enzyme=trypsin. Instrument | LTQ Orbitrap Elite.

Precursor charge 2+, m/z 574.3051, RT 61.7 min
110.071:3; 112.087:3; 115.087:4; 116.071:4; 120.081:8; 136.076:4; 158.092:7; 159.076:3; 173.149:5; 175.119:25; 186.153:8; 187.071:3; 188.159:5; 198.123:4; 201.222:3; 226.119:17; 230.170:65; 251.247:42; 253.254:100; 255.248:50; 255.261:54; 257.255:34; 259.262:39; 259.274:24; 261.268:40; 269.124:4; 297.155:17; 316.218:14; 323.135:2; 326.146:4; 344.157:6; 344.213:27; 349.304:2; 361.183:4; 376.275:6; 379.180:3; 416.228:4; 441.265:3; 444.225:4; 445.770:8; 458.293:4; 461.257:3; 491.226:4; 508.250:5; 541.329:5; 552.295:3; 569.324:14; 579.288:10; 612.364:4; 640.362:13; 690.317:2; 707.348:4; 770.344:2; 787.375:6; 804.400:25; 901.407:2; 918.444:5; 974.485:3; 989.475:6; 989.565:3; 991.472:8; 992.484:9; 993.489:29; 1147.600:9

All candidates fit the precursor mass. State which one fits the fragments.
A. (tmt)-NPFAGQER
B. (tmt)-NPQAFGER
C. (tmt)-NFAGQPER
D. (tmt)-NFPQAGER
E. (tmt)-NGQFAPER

Selected: B, (tmt)-NPQAFGER. Matched b and y ions stand at 5 for A, 10 for B, 3 for C, 4 for D and 3 for E.

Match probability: 99%
Ion assignments: 112.09 immonium R-17 | 120.08 immonium F | 158.09 y1-17 | 175.12 y1 | 230.17 cleaved tag | 297.16 int. PQA | 316.22 a1 | 344.16 y3-17 | 344.21 b1 | 361.18 y3 | 441.27 b2 | 444.23 int. PQAF | 491.23 y4-17 | 508.25 y4 | 541.33 a3 | 552.30 b3-17 | 569.32 b3 | 579.29 y5 | 612.36 a4 | 640.36 b4 | 690.32 y6-17 | 707.35 y6 | 787.38 y7-17 | 804.40 y7 | 1147.60 precursor